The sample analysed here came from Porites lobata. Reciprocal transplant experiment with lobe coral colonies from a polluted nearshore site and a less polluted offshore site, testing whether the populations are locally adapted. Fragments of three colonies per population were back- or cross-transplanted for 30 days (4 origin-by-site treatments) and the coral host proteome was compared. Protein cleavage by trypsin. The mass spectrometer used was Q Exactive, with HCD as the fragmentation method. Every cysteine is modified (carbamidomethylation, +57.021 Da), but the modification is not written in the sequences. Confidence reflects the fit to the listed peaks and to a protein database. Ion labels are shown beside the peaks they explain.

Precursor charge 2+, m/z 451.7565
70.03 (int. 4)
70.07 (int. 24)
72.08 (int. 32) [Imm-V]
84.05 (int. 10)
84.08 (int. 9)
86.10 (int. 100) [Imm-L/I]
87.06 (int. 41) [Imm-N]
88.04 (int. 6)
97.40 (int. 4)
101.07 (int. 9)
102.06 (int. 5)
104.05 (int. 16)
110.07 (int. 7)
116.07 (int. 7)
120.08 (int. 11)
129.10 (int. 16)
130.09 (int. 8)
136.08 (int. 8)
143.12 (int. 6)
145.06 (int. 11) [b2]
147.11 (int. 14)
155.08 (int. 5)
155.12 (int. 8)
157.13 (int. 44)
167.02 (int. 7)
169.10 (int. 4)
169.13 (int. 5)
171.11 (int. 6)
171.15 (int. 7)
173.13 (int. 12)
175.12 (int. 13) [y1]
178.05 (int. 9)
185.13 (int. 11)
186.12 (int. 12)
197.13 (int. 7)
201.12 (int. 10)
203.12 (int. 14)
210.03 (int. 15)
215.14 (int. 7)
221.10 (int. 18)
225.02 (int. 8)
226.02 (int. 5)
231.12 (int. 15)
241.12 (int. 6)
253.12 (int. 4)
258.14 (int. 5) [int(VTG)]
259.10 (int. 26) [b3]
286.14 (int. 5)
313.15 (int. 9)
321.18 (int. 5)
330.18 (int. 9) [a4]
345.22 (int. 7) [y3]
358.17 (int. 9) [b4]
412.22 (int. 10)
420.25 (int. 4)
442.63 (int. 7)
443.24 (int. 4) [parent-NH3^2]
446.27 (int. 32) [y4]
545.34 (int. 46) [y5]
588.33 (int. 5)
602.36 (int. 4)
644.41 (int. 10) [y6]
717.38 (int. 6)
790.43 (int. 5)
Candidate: SGNVVTGIR - 99%
PTMs: none
Matched intensity: 43%
Measured neutral mass: 901.498 Da